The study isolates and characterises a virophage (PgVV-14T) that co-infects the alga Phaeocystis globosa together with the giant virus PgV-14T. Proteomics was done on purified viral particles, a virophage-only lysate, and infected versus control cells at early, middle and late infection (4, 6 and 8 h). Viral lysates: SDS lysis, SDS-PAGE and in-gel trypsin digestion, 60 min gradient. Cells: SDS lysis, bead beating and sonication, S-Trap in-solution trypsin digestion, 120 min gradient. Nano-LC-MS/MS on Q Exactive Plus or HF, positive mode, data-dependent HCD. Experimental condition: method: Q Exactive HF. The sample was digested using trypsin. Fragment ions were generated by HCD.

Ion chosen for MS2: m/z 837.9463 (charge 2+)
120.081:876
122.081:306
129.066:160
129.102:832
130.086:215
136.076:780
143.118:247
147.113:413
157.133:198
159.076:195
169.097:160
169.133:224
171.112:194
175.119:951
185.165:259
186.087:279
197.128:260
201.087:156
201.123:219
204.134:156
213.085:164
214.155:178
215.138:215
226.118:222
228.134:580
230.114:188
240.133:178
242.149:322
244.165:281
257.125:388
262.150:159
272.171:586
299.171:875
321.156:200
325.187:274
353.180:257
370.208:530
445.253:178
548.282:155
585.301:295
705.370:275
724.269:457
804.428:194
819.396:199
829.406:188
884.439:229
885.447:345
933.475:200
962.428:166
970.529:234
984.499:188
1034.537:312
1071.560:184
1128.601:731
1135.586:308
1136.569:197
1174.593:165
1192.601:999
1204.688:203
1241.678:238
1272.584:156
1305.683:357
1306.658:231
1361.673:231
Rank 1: LNAALGTTEVLM[+15.9949]AAQR, 99%
Formula: C70H123N21O24S; Calculated monoisotopic mass: 1673.8771 Da; Mass error: +0.6 ppm; Cleavages seen: 11 of 15; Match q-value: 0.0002; Neutral mass: 1673.878 Da; Residues the ladder does not order: L1-N2, L11-M12, A13-Q15
Assignments:
  175.119 y1
  228.134 b2
  242.149 int(ALG)
  257.125 int(NAA)
  299.171 b3
  353.180 b4-NH3
  370.208 b4
  445.253 y4
  705.370 y6
  804.428 y7
  933.475 y8
  970.529 b10
  1034.537 y9
  1128.601 y11-CH4SO
  1135.586 y10
  1174.593 y11-H2O
  1192.601 y11
  1241.678 y12-CH4SO
  1305.683 y12